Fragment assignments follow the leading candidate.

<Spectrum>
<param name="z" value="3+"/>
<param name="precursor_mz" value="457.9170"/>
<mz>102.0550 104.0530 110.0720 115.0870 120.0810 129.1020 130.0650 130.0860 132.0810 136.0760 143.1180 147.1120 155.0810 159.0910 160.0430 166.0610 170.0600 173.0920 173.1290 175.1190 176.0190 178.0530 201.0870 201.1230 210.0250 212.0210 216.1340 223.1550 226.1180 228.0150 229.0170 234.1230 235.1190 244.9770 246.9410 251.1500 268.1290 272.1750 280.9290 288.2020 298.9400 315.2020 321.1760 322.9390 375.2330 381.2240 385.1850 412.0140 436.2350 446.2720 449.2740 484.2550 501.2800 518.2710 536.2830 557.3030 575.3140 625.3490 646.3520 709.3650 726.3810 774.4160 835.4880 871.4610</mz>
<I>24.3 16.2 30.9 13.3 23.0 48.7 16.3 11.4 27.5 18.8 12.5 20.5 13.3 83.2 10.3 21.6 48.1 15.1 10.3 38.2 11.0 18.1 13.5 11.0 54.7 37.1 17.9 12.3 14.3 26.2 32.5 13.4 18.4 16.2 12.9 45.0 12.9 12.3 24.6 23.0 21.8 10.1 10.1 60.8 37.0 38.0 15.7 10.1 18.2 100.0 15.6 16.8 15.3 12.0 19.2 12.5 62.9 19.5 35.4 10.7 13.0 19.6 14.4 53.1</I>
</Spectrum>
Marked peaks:
mz,ion
446.2720,y_4
159.0910,immonium W
575.3140,y_5
871.4610,y_9
175.1190,y_1
375.2330,y_3
646.3520,y_6
102.0550,immonium E
288.2020,y_2
774.4160,y_8
436.2350,y_9 2+
484.2550,b_4-NH3
385.1850,b_3-NH3
501.2800,b_4
226.1180,int. PGA
557.3030,y_5-H2O
709.3650,b_7-NH3
315.2020,int. SKV
Top hit: WSKVPGAAEASIR
Certainty: high, 99%
Theoretical neutral mass: 1370.7306 Da
Precursor error: -1.1 ppm

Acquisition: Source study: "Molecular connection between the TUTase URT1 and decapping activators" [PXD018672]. Sample organism: Arabidopsis thaliana. The protease here was trypsin.